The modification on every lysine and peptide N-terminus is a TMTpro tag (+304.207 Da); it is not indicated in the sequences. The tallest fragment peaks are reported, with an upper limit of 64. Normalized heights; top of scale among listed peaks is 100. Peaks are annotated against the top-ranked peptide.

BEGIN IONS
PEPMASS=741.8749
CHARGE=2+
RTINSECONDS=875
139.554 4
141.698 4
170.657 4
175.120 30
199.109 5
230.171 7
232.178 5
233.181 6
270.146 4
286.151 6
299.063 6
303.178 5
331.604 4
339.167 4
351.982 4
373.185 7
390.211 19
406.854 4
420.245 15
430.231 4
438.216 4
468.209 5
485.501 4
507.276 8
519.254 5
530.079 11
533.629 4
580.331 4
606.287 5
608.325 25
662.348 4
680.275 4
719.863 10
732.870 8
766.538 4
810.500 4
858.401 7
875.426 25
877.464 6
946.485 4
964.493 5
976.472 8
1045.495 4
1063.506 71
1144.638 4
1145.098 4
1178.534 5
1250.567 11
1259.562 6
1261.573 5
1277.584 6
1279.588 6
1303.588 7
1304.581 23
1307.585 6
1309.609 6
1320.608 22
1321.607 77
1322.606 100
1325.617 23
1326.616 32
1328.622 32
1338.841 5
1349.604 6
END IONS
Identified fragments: y1 175.12, int. PTA 270.15, y2-NH3 286.15, y2 303.18, y6^2 339.17, y3-NH3 373.19, y3 390.21, b1 420.25, y8^2 438.22, b2 507.28, y4 519.25, a3 580.33, y5 606.29, b3 608.33, parent-H2O^2 732.87, y8-NH3 858.40, y8 875.43, b6 877.46, b7-H2O 946.49, b7 964.49, y9 976.47, y10-H2O 1045.50, y10 1063.51
Suggested sequence: DSTPTASESQR (high)
Chemical formula: C53[13C]7H100N16[15N]2O25
Theoretical neutral mass: 1481.7283 Da
Precursor mass error: +4.7 ppm
Protein: Protein bassoon (Bsn, O88737)
Position in protein: 3252-3262
Protein's organism: Mus musculus
Neutral mass: 1481.735 Da

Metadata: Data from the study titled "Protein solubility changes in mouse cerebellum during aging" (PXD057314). The sample material stems from Mus musculus. Tissue fractions separated on short gels, in-gel trypsin digestion, TMT 18-plex labelling, pooling, basic pH RP offline fractionation, then nano C18 RP LC-MS/MS (90 min) on Orbitrap Exploris 480 in data-dependent HCD mode. Recorded for this sample: run type: fraction series; material: cerebellum; fraction: 20. Cleavage enzyme: trypsin. Fragmentation was carried out by HCD, with Orbitrap Exploris 480 as the instrument.